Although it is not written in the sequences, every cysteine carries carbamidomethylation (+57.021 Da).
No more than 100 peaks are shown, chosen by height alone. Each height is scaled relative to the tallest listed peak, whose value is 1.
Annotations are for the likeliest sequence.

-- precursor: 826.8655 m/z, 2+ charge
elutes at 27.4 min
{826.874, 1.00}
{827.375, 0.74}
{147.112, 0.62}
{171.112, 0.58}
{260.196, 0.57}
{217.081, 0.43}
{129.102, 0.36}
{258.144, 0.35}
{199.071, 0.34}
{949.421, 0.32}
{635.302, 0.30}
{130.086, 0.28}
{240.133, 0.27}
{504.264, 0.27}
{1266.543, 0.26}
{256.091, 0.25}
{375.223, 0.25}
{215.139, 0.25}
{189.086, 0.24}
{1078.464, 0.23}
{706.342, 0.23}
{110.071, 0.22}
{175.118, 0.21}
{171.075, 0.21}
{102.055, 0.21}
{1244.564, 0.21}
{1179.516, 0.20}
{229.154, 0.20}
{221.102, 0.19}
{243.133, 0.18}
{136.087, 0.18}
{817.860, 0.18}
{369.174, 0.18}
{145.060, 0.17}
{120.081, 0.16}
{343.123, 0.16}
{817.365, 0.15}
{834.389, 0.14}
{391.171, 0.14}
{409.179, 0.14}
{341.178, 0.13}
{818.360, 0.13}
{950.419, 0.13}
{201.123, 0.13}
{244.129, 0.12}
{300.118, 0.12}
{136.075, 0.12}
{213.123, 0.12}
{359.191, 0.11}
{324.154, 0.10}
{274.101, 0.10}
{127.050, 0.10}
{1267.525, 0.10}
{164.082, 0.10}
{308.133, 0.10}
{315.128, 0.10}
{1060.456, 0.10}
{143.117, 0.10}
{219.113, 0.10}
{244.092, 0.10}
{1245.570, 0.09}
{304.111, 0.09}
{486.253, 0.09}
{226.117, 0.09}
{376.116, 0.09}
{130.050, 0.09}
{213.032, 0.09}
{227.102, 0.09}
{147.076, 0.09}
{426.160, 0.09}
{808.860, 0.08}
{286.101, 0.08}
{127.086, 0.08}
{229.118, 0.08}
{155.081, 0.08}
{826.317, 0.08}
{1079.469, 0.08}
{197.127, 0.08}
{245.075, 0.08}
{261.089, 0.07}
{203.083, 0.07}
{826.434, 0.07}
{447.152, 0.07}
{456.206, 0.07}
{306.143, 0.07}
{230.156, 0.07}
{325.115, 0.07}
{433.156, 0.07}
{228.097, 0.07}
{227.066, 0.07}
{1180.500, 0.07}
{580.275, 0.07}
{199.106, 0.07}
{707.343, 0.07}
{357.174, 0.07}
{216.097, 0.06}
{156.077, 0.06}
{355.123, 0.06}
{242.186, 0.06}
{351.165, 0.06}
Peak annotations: y1 = 147.112; y2 = 260.196; y3 = 375.223; y4 = 504.264; y5 = 635.302; y6 = 706.342; y7 = 834.389; y8 = 949.421; y9 = 1078.464; y10 = 1179.516; y11 = 1266.543; b2 = 171.112; b3 = 258.144; y1-H2O = 129.102; y1-NH3 = 130.086; y2-H2O = 242.186; y4-H2O = 486.253; y7-NH3 = 817.365; y9-H2O = 1060.456; b3-H2O = 240.133; b4-H2O = 369.174; b5-H2O = 456.206; a2 = 143.117; p-H2O^2 = 817.860; int(GSE-H2O) = 256.091; int(GSE) = 274.101; int(SES-H2O) = 286.101; int(SES) = 304.111; int(DQA) = 315.128; int(MED) = 376.116; int(STED) = 433.156; int(AMED) = 447.152; Imm-E = 102.055; y6+i = 707.343; p-H2O^2+i = 818.360; y8+i = 950.419; y9+i = 1079.469
Proposed sequence: IGSESTEDQAMEDIK
Est. probability: 0.99
Modifications: none
Formula: C66H109N17O30S
Error: -5.0 ppm
Explained intensity: 45%
Cleavages seen: 13 of 14
Cleavage: one end was not made by the enzyme

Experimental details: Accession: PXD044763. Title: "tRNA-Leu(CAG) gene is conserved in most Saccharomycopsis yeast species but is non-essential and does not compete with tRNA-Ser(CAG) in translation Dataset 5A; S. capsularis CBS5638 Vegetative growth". The sample is from Saccharomycopsis capsularis. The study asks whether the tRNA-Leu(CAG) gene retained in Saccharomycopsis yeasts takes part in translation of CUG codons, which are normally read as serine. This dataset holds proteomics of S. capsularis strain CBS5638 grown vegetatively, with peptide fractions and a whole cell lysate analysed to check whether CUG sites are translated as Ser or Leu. Conditions of this sample: strain: CBS5638; material: cells; time: 3 days (vegetative growth); medium: YPD agar. Protease: trypsin. Note that the data were acquired on Q Exactive with HCD fragmentation.